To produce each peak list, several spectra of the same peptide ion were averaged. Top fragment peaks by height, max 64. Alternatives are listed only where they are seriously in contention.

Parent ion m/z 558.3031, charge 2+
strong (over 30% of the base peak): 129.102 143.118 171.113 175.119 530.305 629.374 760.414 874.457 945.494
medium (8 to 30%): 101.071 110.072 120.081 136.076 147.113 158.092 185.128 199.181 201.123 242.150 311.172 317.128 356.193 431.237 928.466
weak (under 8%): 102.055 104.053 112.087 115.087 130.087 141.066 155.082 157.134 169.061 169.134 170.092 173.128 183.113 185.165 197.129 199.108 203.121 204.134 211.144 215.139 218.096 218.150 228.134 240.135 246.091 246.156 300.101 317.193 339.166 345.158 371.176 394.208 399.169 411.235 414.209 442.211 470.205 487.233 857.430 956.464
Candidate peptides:
1) AVANMVVNAAR | 0.99
Mods: none; Calculated monoisotopic mass: 1114.5917 Da; Explained intensity: 67%; Protein's organism: Escherichia coli; Stretches of unproven order: A1-V2
What each peak is:
ion	m/z
immonium M	104.05
immonium R-17	112.09
a2	143.12
y1-17	158.09
b2	171.11
y1	175.12
int. NM-28	218.10
b3	242.15
int. NM	246.09
y2	246.16
int. ANM	317.13
y3	317.19
b4-17	339.17
int. NMV	345.16
b4	356.19
y4-17	414.21
y4	431.24
b5-17	470.21
b5	487.23
y5	530.31
y6	629.37
y7	760.41
y8-17	857.43
y8	874.46
y9-17	928.47
y9	945.49

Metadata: Sampled organism(s): Escherichia coli. Fragmentation mode: HCD.